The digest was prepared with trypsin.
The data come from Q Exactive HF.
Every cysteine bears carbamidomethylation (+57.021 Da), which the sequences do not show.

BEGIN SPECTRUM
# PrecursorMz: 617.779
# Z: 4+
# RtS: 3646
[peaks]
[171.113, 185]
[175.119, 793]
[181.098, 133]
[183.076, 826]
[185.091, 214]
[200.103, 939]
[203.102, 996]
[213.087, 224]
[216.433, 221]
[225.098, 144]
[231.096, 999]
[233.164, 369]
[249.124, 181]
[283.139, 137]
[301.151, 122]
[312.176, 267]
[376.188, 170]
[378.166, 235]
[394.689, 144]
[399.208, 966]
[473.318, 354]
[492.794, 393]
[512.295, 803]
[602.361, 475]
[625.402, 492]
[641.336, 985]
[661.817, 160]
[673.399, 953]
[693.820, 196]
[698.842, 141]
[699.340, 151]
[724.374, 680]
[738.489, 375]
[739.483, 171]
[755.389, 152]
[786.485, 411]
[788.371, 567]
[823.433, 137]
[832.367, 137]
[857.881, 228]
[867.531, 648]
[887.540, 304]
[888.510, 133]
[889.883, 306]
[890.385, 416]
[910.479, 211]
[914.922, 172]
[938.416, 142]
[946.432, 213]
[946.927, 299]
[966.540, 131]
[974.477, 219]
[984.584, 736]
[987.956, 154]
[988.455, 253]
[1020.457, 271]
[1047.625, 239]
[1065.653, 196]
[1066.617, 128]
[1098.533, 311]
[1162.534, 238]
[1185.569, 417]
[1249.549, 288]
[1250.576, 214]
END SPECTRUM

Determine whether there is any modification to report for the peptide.
Yes, the following: oxidation on M16.

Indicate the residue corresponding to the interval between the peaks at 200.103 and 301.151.
The match is threonine (T): gap 101.048, residue mass 101.048.

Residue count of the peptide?
Peptide length = 21 residues.

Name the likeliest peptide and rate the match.
1. AQTEFLDYNHSGMSVM(ox)ELSHR (prob. 99%)

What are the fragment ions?
y1 +R 175.119; y2 +H 312.176; y3 +S 399.208; y4 +L 512.295; y5 +E 641.336; y6 +M(ox) 788.371; y6 2+ 394.689; y8 +SV 974.477; y10 +GM 1162.534; y12 2+ +HS 693.820; y14 2+ +YN 832.367; y15 2+ +D 889.883; y16 2+ +L 946.432; b2 +AQ 200.103; b3 +T 301.151; y6-CH4SO 724.374; y8-CH4SO 910.479; y10-CH4SO 1098.533; y11-CH4SO 1185.569; y12-CH4SO 2+ 661.817; y15-CH4SO 2+ 857.881; b2-NH3 183.076; b3-H2O 283.139; int(FLD) 376.188; int(TEF) 378.166; y15 2+ 13C 890.385; y16 2+ 13C 946.927
Probably mixed in: KGNVILLEPTIAEAVKR [z=3] - y4 473.318; y5 602.361; b6 625.402; y6 673.399; b7 738.489; y7 786.485; b8 867.531; y9 984.584